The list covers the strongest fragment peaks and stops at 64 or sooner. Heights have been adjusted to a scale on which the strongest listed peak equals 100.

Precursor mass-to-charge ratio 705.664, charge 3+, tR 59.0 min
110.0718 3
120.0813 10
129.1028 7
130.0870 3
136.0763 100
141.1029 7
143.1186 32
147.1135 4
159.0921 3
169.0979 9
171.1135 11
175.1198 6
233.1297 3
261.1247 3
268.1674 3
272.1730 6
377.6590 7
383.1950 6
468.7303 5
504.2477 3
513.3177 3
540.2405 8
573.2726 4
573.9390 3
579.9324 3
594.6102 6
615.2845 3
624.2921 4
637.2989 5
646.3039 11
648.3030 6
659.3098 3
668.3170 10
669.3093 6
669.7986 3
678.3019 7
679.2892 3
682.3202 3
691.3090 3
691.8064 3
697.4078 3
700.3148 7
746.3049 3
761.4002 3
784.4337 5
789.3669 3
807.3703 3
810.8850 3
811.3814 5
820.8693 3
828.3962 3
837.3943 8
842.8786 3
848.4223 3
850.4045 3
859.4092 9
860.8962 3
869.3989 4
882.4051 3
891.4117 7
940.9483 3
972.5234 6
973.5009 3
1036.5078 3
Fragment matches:
Y immonium: 136.08
a(2): 143.12
b(2): 171.11
y(16)-CH4SO^2+: 859.41
internal-PA: 169.10
internal-PA-CO: 141.10
y(16)^2+: 891.41
y(16)^3+: 594.61
y(2): 272.17
y(1): 175.12
y(15)-CH4SO^2+ isotope: 811.38
y(7)-CH4SO: 784.43
y(4): 513.32
y(15)-CH4SO^2+: 810.89
internal-PAV: 268.17
y(15)^2+: 842.88
y(7): 848.42
y(9): 1036.51
internal-YP: 261.12
y(16)-H2O^2+: 882.41
internal-YP-CO: 233.13
y(14)^2+: 807.37
y(6): 761.40
Possible identities: {"GIYPAVDPLDSTSTM(ox)LQPR + a calcium ion in place of two protons (+37.947 Da) (site open)": "75%", "something else": "25%"}

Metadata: Enzyme used for proteolysis: trypsin. Spectra were acquired by HCD fragmentation.